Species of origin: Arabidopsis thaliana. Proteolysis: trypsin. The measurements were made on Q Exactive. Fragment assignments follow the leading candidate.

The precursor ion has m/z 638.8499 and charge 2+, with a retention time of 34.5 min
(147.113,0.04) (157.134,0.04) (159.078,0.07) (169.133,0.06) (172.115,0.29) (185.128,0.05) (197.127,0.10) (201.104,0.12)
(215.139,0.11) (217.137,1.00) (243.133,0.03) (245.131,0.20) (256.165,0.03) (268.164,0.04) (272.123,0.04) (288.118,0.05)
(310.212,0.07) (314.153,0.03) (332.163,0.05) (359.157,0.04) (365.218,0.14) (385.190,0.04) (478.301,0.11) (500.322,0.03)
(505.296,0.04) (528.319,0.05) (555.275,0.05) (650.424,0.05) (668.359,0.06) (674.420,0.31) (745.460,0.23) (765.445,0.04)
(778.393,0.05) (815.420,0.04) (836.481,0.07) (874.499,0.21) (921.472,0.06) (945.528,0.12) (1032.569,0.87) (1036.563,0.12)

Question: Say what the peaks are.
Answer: 147.113 y1 +K | 365.218 y3 +FA | 478.301 y4 +I | 674.420 y6 +PV | 745.460 y7 +A | 874.499 y8 +E | 945.528 y9 +A | 1032.569 y10 +S | 245.131 b2 +MI | 332.163 b3 +S | 314.153 b3-H2O | 385.190 b4-H2O | 217.137 a2 | 169.133 int(PV-CO) | 197.127 int(PV) | 268.164 int(APV) | 272.123 int(AEA) | 288.118 int(SAE) | 310.212 int(PVI) | 359.157 int(SAEA) | 528.319 int(PVIFA)

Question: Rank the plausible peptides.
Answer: MISAEAPVIFAK
ID confidence: 0.99
Also possible: nothing close
Likely interfering peptide: EIAEAFLGTTVK (2+), giving 243.133 b2 | 505.296 y5 | 765.445 y7 | 836.481 y8 | 1036.563 y10